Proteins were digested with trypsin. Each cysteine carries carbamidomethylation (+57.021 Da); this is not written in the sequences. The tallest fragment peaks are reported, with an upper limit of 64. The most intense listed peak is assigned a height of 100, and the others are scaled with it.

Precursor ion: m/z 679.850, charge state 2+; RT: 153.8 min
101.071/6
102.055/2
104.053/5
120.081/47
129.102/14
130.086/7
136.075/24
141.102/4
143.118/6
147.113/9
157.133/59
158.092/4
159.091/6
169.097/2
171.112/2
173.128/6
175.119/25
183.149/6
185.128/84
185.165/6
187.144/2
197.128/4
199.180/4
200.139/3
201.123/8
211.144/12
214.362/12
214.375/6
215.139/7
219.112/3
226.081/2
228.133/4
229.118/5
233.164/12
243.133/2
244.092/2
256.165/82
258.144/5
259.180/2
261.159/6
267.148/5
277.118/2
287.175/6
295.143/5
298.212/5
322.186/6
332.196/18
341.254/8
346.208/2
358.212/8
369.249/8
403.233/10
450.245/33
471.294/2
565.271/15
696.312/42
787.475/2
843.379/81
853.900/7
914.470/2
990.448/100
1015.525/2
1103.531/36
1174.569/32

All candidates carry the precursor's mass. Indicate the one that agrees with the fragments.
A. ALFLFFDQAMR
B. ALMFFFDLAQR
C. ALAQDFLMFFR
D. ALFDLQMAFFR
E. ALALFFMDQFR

E: ALALFFMDQFR. The b and y ions that match come to 4 for A, 3 for B, 6 for C, 5 for D and 12 for E.

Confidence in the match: 99%
Matched peaks: {"990.448": "y7", "185.128": "b2", "256.165": "b3", "843.379": "y6", "157.133": "a2", "120.081": "imm(F)", "696.312": "y5", "1103.531": "y8", "450.245": "y3", "1174.569": "y9", "175.119": "y1", "332.196": "int. ALF", "565.271": "y4", "233.164": "int. LF-CO", "341.254": "a4", "369.249": "b4", "322.186": "y2", "261.159": "int. LF", "101.071": "imm(Q)", "267.148": "int. FF-CO", "104.053": "imm(M)", "295.143": "int. FF", "298.212": "int. LAL", "158.092": "y1-NH3", "244.092": "int. DQ"}